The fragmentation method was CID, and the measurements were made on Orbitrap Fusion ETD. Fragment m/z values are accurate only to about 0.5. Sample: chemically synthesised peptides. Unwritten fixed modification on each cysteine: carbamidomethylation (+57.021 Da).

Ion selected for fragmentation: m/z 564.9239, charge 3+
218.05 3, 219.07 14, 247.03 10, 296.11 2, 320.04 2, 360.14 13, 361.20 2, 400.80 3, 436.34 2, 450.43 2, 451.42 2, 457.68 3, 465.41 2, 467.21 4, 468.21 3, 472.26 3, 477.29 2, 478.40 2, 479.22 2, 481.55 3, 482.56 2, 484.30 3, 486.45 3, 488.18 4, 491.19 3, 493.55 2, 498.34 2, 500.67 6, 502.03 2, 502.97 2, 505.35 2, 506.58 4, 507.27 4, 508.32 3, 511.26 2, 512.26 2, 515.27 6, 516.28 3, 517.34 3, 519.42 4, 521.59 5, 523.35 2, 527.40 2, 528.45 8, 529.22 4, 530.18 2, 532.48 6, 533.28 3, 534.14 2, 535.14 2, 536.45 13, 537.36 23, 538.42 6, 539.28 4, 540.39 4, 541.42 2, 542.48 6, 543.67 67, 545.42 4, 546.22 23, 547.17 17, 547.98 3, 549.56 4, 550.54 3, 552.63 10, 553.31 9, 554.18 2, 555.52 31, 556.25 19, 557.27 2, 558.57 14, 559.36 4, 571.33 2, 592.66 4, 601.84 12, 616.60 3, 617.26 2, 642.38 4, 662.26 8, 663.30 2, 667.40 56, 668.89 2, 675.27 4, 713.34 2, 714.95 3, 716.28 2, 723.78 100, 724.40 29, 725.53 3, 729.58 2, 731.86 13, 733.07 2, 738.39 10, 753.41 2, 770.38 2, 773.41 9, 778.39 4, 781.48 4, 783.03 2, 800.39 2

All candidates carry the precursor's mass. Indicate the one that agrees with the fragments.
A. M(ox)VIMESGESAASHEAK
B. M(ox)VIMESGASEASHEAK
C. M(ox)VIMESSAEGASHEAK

The peptide is M(ox)VIMESGESAASHEAK (A). How many b and y ions does each candidate match? 18 for A, 15 for B and 15 for C.

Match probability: 98%
Fragment annotation: y14(2+) = 723.78 | y13(2+) = 667.40 | y11(2+) = 537.36 | a2 = 219.07 | b3 = 360.14 | y12(2+) = 601.84 | b2 = 247.03 | b14(2+) = 738.39 | y15(2+) = 773.41 | y11-H2O(2+) = 528.45 | y6 = 642.38 | b4 = 491.19 | y4 = 484.30 | y5 = 571.33 | y7 = 713.34 | y8 = 800.39 | b3 iso1 = 361.20